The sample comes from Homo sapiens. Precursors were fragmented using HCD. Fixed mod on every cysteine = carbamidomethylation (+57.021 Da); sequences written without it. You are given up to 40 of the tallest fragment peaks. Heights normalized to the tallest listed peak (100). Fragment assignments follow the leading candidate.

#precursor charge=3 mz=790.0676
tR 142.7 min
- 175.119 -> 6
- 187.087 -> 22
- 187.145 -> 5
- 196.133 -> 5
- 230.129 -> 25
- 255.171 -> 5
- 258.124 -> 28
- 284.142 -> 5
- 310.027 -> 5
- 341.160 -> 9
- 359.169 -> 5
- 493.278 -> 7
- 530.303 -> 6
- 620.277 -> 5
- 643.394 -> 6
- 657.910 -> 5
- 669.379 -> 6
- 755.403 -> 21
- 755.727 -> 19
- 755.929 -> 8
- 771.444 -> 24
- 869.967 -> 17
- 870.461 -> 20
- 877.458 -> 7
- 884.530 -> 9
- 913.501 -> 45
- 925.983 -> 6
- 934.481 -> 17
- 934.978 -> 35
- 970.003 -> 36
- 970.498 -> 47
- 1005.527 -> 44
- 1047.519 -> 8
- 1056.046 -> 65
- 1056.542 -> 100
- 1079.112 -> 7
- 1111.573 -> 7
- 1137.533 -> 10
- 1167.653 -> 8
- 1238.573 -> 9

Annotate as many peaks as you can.
mz,ion
175.119,y1 +R
530.303,y4 +NLQ
643.394,y5 +I
771.444,y6 +Q
884.530,y7 +I
1167.653,y9 +PW
869.967,y13 2+
934.481,y14 2+ +E
970.003,y15 2+ +A
1005.527,y16 2+ +A
1056.046,y17 2+ +T
258.124,b2 +AW
359.169,b3 +T
925.983,y14-NH3 2+
1047.519,y17-NH3 2+
341.160,b3-H2O
230.129,a2
284.142,internal WP
934.978,y14 2+ M+1
970.498,y15 2+ M+1
1056.542,y17 2+ M+1

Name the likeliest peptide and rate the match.
#1 AWTAAENDRWPWIQINLQR | confident

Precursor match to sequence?
Using the theoretical m/z of 790.0697, one obtains an error of -2.6 ppm.